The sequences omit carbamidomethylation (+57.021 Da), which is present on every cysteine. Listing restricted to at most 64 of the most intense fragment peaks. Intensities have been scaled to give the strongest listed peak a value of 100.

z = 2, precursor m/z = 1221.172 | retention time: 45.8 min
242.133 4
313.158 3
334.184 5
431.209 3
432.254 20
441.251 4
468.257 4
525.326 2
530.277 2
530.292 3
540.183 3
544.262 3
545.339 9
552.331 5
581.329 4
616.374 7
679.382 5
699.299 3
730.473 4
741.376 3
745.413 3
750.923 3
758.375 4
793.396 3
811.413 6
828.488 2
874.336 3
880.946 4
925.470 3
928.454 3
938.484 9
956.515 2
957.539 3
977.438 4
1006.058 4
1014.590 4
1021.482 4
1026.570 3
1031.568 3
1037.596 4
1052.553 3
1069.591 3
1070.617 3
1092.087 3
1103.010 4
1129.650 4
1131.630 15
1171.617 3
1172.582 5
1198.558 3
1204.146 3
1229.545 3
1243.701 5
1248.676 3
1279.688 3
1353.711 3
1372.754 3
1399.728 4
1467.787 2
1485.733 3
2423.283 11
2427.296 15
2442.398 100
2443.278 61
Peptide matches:
1. TTLDVLNAQLELSNAELALVSAR | 90%
Formula: C105H181N29O37
Monoisotopic mass: 2440.3173 Da
Backbone bonds with an ion: 8 of 22
Organism: Caulobacter vibrioides
Order not shown by the fragments: T1-D4, L6-Q9, L12-L17, V20-R23
Ion assignments: 432.254 y4; 545.339 y5; 616.374 y6; 1243.701 y12; 1372.754 y13; 1006.058 y19^2; 431.209 b4; 530.277 b5; 956.515 b9; 1069.591 b10; 1026.570 y10-NH3; 811.413 b8-NH3; 938.484 b9-H2O; 1052.553 b10-NH3

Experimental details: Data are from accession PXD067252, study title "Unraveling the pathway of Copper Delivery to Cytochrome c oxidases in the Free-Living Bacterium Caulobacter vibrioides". This one is from Caulobacter vibrioides NA1000. The digest was prepared with trypsin. Which instrument? timsTOF Pro.